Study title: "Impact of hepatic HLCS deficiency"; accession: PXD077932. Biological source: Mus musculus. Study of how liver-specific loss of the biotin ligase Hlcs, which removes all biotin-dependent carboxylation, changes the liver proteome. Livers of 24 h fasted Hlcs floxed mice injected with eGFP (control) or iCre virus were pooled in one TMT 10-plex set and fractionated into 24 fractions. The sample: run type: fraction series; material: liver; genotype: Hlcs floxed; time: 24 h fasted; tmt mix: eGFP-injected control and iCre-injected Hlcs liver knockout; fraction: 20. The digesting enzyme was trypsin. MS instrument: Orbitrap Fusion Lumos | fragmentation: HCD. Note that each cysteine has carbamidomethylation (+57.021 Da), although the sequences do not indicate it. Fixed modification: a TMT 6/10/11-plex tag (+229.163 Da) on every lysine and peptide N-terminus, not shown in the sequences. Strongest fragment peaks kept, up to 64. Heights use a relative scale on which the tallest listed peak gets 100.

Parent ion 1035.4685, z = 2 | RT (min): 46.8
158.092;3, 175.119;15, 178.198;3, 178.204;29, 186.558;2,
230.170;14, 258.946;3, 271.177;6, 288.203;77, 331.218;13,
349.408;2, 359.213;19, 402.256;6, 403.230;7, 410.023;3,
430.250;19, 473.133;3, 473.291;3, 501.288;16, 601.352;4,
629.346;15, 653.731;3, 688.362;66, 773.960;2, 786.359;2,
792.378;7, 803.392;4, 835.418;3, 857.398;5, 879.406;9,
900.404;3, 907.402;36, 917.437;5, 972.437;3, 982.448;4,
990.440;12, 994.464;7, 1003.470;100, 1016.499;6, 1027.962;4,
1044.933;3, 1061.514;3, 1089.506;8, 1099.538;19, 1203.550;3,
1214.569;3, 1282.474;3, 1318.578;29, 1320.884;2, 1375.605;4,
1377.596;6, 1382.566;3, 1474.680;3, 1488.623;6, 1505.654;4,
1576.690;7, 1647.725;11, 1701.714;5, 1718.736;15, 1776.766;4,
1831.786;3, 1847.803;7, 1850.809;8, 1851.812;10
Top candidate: EAAQM(diox)DM(ox)VNDGVEDLR
Assignment confidence: strong
Mods: dioxidation on M5 and oxidation on M7 | Error: -1.0 ppm | Backbone bonds with an ion: 13 of 15 | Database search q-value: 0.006 | Protein: Glutathione S-transferase P 1 (Gstp1, P19157) | Taxon: Mus musculus | Observed mass: 2068.922 Da | Stretches of unproven order: G11-E13
Peaks accounted for:
158.092;3 y1-NH3, 175.119;15 y1, 178.198;3 n/a, 178.204;29 n/a, 186.558;2 n/a,
230.170;14 tag ion, 258.946;3 n/a, 271.177;6 y2-NH3, 288.203;77 y2, 331.218;13 a1,
349.408;2 n/a, 359.213;19 b1, 402.256;6 a2, 403.230;7 y3, 410.023;3 n/a,
430.250;19 b2, 473.133;3 n/a, 473.291;3 a3, 501.288;16 b3, 601.352;4 a4,
629.346;15 b4, 653.731;3 n/a, 688.362;66 y6, 773.960;2 n/a, 786.359;2 y7-NH3,
792.378;7 b5, 803.392;4 y7, 835.418;3 n/a, 857.398;5 n/a, 879.406;9 a6,
900.404;3 y8-NH3, 907.402;36 b6, 917.437;5 y8, 972.437;3 n/a, 982.448;4 n/a,
990.440;12 b7-CH4SO, 994.464;7 n/a, 1003.470;100 p-CH4SO++, 1016.499;6 y9, 1027.962;4 n/a,
1044.933;3 n/a, 1061.514;3 n/a, 1089.506;8 b8-CH4SO, 1099.538;19 y10-CH4SO, 1203.550;3 b9-CH4SO,
1214.569;3 y11-CH4SO, 1282.474;3 n/a, 1318.578;29 b10-CH4SO, 1320.884;2 n/a, 1375.605;4 b11-CH4SO,
1377.596;6 y12-CH4SO, 1382.566;3 b10, 1474.680;3 n/a, 1488.623;6 n/a, 1505.654;4 y13-CH4SO,
1576.690;7 y14-CH4SO, 1647.725;11 y15-CH4SO, 1701.714;5 n/a, 1718.736;15 b14-CH4SO, 1776.766;4 n/a,
1831.786;3 n/a, 1847.803;7 n/a, 1850.809;8 n/a, 1851.812;10 n/a